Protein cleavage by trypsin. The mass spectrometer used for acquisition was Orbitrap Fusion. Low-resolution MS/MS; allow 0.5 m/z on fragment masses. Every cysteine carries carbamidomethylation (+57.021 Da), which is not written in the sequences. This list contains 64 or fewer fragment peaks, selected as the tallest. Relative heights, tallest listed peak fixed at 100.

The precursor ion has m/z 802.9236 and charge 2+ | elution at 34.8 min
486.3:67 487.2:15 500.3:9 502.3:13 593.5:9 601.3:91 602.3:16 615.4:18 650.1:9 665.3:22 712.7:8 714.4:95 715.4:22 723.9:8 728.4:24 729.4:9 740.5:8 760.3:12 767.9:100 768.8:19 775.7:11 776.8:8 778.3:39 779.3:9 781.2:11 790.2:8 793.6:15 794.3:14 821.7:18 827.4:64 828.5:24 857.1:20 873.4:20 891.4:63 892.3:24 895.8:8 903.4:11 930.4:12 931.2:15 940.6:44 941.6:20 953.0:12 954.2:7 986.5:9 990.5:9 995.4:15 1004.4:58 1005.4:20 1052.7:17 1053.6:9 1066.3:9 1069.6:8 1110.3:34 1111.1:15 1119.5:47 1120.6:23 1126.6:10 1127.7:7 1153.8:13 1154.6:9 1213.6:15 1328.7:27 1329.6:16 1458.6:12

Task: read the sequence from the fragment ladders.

A precursor at m/z 802.9236 with charge 2+ means a neutral mass of 1603.833 Da.

The y series goes from the C-terminus, and its starting value is water plus a proton (19.018):
y(n) 486.3: +467.3 = a gap (residues unknown)
y(n) 601.3: +115.0 = D
y(n) 714.4: +113.1 = L/I
y(n) 827.4: +113.0 = L/I
y(n) 940.6: +113.2 = L/I
y(n) 1069.6: +129.0 = E
y(n) 1126.6: +57.0 = G
y(n) 1213.6: +87.0 = S
y(n) 1328.7: +115.1 = D
Intact peptide (MH+) less the final y ion: 276.1 = maybe E + F, or E + M(+15.99), or L/I + Y; order not shown

b ions read from the N-terminal end; the starting point is a proton (1.007):
b(n) 665.3: +664.3 = a gap (residues unknown)
b(n) 778.3: +113.0 = L/I
b(n) 891.4: +113.1 = L/I
b(n) 1004.4: +113.0 = L/I
b(n) 1119.5: +115.1 = D
b(n) 1458.6: +339.1 = a gap (residues unknown)
Subtract the last b ion from the whole peptide (MH+, less water): 128.2 = K/Q

Sequence with mass gaps: [276.1 Da]DSGELLLD[339.1 Da](K/Q). I and L are not distinguished.

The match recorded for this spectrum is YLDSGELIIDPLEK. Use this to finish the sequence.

The gap of 276.1 is YL, calculated 276.147.
The gap of 339.1 is PLE, calculated 339.179.
Whole peptide: calculated 1603.835 Da, measured 1603.833.

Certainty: 99%
What each peak is: 714.4 is y6, 601.3 is y5, 486.3 is y4, 827.4 is y7, 891.4 is b8, 1004.4 is b9, 1119.5 is b10, 940.6 is y8, 778.3 is b7, 1328.7 is y12, 828.5 is y7 iso1, 892.3 is b8 iso1, 1120.6 is b10 iso1, 715.4 is y6 iso1, 665.3 is b6, 941.6 is y8 iso1, 1005.4 is b9 iso1, 873.4 is b8-H2O, 602.3 is y5 iso1, 1213.6 is y11, 487.2 is y4 iso1, 1458.6 is b13, 760.3 is b7-H2O, 1126.6 is y10, 986.5 is b9-H2O, 779.3 is b7 iso1, 1069.6 is y9, 1127.7 is y10 iso1